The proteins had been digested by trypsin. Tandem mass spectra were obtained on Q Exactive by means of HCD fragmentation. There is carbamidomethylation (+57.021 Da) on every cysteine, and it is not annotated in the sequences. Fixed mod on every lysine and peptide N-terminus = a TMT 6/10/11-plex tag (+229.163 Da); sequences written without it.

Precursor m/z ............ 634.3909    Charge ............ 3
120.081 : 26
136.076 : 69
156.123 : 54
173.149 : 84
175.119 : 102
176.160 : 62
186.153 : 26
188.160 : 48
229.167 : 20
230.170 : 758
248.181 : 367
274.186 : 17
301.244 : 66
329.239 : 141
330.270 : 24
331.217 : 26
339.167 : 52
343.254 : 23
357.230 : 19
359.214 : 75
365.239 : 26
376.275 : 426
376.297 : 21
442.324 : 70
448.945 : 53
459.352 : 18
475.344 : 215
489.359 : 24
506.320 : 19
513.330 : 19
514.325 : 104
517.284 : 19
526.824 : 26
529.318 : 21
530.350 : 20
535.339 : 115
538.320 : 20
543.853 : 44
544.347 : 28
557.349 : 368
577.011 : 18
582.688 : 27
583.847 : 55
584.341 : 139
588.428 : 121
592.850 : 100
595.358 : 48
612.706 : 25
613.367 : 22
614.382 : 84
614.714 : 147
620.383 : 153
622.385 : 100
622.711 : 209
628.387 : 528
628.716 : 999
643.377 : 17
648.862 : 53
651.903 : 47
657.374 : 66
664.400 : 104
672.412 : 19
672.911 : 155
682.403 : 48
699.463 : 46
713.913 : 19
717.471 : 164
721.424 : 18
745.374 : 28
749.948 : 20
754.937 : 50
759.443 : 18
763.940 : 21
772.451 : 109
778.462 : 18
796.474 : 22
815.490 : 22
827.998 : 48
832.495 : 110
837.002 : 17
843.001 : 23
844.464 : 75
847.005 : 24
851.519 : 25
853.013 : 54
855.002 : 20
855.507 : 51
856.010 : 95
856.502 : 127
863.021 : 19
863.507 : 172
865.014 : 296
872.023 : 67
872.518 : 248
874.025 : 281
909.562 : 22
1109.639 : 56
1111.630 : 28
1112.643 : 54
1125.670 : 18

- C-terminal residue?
  It is lysine (K).

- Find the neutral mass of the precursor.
  1900.151 Da, the result of (m/z minus 1.00728) times 3.

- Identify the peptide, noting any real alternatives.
  VIDRLSRDELVK
Assignment confidence: 0.99

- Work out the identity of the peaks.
  230.170 = whole tag | 301.244 = a1+ | 329.239 = b1+ | 357.230 = b4++ | 376.275 = y1+ | 442.324 = b2+ | 448.945 = y9+++ | 475.344 = y2+ | 526.824 = b7-NH3++ | 529.318 = y7-H2O++ | 535.339 = b7++ | 538.320 = y7++ | 557.349 = b3+ | 583.847 = b8-H2O++ | 584.341 = b8-NH3++ | 588.428 = y3+ | 592.850 = b8++ | 628.387 = p-H2O+++ | 628.716 = p-NH3+++ | 648.862 = b9-NH3++ | 657.374 = b9++ | 664.400 = y9-NH3++ | 672.911 = y9++ | 699.463 = y4-H2O+ | 713.913 = b10++ | 717.471 = y4+ | 721.424 = y10-H2O++ | 754.937 = b11-NH3++ | 832.495 = y5+